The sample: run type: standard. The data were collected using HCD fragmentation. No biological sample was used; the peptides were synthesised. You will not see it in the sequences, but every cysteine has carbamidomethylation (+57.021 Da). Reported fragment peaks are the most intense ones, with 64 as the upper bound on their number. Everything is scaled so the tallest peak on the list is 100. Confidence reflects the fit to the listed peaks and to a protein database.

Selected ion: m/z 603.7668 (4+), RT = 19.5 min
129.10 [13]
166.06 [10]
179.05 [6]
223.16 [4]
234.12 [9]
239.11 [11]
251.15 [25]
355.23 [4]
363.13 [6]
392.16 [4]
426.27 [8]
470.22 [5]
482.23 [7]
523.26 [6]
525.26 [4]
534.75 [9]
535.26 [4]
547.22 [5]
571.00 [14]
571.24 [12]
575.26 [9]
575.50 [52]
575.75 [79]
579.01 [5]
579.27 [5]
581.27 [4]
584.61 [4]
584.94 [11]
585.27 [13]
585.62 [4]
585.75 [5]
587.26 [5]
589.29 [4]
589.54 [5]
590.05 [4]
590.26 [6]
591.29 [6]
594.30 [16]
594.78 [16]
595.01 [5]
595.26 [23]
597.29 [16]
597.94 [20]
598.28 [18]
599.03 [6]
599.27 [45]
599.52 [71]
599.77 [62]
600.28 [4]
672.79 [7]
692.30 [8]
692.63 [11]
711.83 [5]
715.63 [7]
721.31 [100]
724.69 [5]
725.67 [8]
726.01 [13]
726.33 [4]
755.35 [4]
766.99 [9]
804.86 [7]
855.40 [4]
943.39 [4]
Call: IHSGERPYECDECGKAFSNR
Chance of being right: 0.90
PTMs: only the fixed ones | Elemental formula: C99H150N32O35S2 | Precursor mass error: -0.1 ppm | Precursor neutral mass: 2411.038 Da
Fragment matches: a2 (223.16); b2 (251.15); y8++ (470.22); y4 (523.26); y9++ (534.75); b9++ (535.26); y19++++ (575.50); y19++++ isotope (575.75); y5 (594.30); p-H2O++++ (599.27); p-NH3++++ (599.52); p-NH3++++ isotope (599.77); b11++ (672.79); y17+++ (692.30); y18+++ (721.31); y19+++ (766.99)